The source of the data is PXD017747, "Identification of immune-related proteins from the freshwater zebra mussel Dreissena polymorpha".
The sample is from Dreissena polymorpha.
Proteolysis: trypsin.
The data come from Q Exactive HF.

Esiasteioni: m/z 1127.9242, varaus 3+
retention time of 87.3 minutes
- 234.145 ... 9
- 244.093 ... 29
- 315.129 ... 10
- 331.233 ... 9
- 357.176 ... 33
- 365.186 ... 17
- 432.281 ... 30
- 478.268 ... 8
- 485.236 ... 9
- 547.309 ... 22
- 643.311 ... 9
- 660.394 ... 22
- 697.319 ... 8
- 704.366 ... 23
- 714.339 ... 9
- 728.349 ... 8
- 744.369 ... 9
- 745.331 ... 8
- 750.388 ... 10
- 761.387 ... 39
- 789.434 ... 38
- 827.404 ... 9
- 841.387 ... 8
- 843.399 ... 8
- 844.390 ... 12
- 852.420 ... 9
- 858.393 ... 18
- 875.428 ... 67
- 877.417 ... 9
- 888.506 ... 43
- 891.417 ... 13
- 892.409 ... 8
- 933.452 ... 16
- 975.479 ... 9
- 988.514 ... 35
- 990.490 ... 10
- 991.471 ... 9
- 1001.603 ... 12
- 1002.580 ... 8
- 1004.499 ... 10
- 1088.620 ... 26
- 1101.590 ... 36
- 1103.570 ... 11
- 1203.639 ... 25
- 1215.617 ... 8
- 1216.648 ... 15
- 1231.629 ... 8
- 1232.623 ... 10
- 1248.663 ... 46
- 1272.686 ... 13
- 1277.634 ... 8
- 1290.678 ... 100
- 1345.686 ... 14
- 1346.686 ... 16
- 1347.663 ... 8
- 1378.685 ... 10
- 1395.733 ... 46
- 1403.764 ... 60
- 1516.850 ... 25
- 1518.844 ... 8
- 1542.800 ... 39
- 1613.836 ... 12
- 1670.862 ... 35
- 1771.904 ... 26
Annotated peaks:
* 331.233 = y3
* 432.281 = y4
* 547.309 = y5
* 660.394 = y6
* 789.434 = y7
* 888.506 = y8
* 1088.620 = y10
* 1203.639 = y11
* 1290.678 = y12
* 1403.764 = y13
* 1516.850 = y14
* 357.176 = b3
* 975.479 = b9
* 1103.570 = b10
* 1216.648 = b11
* 1345.686 = b12
* 933.452 = b16(2+)
* 858.393 = b8-H2O
* 843.399 = b15-NH3(2+)
* 244.093 = NE internal
* 1346.686 = b12+i
Suggested sequence: INEMTSSLVKLENENYLISDSLVELDTALK
Certainty: 90%
PTMs: none
Molecular formula: C147H245N35O53S
Theoretical neutral mass: 3380.7273 Da
Precursor error: +6.9 ppm
Intensity explained: 45%
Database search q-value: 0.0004
Observed mass: 3380.751 Da
Order not shown by the fragments: I1-E3, M4-V9, N13-Y16, S21-L22, A28-K30